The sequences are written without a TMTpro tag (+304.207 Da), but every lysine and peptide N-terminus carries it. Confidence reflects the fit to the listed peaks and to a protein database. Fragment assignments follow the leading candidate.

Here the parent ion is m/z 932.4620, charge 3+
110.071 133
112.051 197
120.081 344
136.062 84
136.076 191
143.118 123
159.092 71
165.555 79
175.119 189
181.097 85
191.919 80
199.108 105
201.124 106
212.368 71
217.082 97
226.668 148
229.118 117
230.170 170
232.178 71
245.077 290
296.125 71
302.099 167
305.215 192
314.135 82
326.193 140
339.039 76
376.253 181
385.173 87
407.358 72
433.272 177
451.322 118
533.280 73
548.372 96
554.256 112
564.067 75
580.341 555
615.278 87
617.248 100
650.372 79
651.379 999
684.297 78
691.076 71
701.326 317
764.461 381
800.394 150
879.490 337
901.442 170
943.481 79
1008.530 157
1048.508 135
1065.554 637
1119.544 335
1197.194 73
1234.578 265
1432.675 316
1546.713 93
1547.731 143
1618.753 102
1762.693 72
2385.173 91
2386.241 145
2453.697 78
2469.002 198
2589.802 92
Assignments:
imm. F: 120.081
imm. Y: 136.076
y1: 175.119
internal PT-H2O: 181.097
internal PT: 199.108
internal TV: 201.124
internal TD: 217.082
internal LD: 229.118
internal DE: 245.077
internal PTD-H2O: 296.125
internal DEG: 302.099
cleaved tag: 305.215
internal PTD: 314.135
b1: 376.253
internal PTDA: 385.173
b2: 433.272
y4: 554.256
b3: 580.341
b4: 651.379
y5-NH3: 684.297
y5: 701.326
b5: 764.461
y6: 800.394
b6: 879.490
y7: 901.442
b7: 1008.530
y8: 1048.508
b8: 1065.554
y9: 1119.544
y10: 1234.578
y12: 1432.675
y13: 1546.713
Possible peptides: {"AGFALDEGIANPTDAFTVFYSER": "99%"}
PTMs: only the fixed ones; Chemical formula: C121[13C]7H188N28[15N]2O40; Error: -4.8 ppm; Cleavages seen: 18 of 22; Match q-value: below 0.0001; Protein: Aminoacylase-1 (ACY1, Q03154); Species: Homo sapiens; Neutral mass: 2794.364 Da

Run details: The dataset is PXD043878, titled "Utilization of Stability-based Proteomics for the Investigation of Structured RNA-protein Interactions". The sample is from Homo sapiens. Sample conditions: strain: LNCaP; material: nuclear lysate. Proteins were proteolysed with trypsin. Fragmentation: HCD; instrument: Orbitrap Exploris 480.